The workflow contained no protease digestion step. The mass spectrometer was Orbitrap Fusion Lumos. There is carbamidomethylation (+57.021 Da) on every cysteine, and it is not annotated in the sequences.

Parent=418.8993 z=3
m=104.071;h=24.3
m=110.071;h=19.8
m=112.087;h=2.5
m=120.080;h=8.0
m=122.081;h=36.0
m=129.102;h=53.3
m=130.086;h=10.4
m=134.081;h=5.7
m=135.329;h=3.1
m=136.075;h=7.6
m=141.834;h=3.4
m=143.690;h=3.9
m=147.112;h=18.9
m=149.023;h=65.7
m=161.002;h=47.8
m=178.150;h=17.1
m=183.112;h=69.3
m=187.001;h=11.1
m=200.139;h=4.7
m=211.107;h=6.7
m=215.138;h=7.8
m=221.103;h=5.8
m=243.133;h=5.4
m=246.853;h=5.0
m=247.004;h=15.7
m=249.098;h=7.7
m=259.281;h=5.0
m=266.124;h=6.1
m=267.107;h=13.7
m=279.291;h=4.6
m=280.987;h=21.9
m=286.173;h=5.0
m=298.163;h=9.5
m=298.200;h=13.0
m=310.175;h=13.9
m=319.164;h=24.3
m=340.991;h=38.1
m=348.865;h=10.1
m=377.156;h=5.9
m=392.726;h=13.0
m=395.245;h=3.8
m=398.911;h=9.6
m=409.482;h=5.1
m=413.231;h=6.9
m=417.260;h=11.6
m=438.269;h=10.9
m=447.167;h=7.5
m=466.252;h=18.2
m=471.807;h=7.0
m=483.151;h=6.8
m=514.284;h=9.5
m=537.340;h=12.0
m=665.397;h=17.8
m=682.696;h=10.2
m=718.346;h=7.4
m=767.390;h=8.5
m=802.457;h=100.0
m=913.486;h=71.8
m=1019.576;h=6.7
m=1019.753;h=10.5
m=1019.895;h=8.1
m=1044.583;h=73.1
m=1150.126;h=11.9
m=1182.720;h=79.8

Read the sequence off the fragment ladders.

For precursor m/z 418.8993 and charge 3+: neutral mass 1253.676 Da.

The y ions, taken from the C-terminus, build up from water plus a proton (19.018):
y1 147.112: +128.094 = K
y2 310.175: +163.063 = Y
y3 438.269: +128.094 = K
y4 537.340: +99.071 = V
y5 665.397: +128.057 = Q
y6 802.457: +137.060 = H
y8 1044.583: +242.126 = a mass that would fit E + L/I, or K + N
Remaining mass between the last y ion and MH+: 210.10 = a stretch of undetermined residues

Starting from a proton (1.007), the b series reads from the N-terminus:
b? 211.107: +210.100 = a stretch of undetermined residues
b? 718.346: +507.239 = a stretch of undetermined residues

The steps fix [gap 210.100][gap 242.126]HQVKYK, where a mass stands for residues that they leave open.

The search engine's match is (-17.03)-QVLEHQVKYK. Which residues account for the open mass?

210.100: (-17.03)-QV, 210.100 by calculation
242.126: LE, 242.127 by calculation
Calculated mass 1253.677 Da; observed 1253.676 Da.

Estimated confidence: confident
Interpreted peaks: y6 at 802.457, y8 at 1044.583, y7-H2O at 913.486, a2 at 183.112, y1-H2O at 129.102, imm(H) at 110.071, y1 at 147.112, y7 2+ at 466.252, y5 at 665.397, y2 at 310.175, internal EH at 267.107, y4 at 537.340, y3 at 438.269, y1-NH3 at 130.086, y8 3+ at 348.865, y8-NH3 2+ at 514.284, internal LE-CO at 215.138, internal EH-H2O at 249.098, imm(Y) at 136.075, b6 at 718.346, b2 at 211.107, internal HQ at 266.124, internal LE at 243.133